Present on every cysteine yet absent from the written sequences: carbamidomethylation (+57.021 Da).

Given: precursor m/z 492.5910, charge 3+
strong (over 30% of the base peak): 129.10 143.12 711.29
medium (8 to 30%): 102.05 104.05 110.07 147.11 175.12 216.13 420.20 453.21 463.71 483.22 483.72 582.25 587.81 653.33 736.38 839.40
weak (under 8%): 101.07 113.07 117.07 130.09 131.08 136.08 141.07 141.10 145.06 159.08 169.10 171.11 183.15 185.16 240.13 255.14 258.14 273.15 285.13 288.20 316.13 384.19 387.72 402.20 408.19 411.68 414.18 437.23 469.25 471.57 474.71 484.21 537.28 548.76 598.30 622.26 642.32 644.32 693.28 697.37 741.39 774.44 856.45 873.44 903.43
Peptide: GLMTTVHSTTATQK
Confidence: strong, 85%
Chemical formula: C61H106N18O22S
Theoretical neutral mass: 1474.7450 Da
Matched intensity: 40%
Bond coverage: 6 of 13
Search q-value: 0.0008
Observed mass: 1474.751 Da
Specificity: one end was not made by the enzyme
Residues the ladder does not order: G1-L2, T5-V6, S8-Q13
Fragment assignments: 101.07: imm Q | 104.05: imm M | 110.07: imm H | 129.10: y1-H2O+ | 130.09: y1-NH3+ | 143.12: a2+ | 147.11: y1+ | 171.11: b2+ | 258.14: y2-NH3+ | 402.20: TATQ internal | 437.23: y8++ | 537.28: y10++ | 587.81: y11++ | 644.32: y12-H2O++ | 653.33: y12++ | 736.38: y7+ | 873.44: y8+

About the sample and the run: Digestion: trypsin. Note that the data were acquired on Orbitrap Exploris 480 with HCD fragmentation.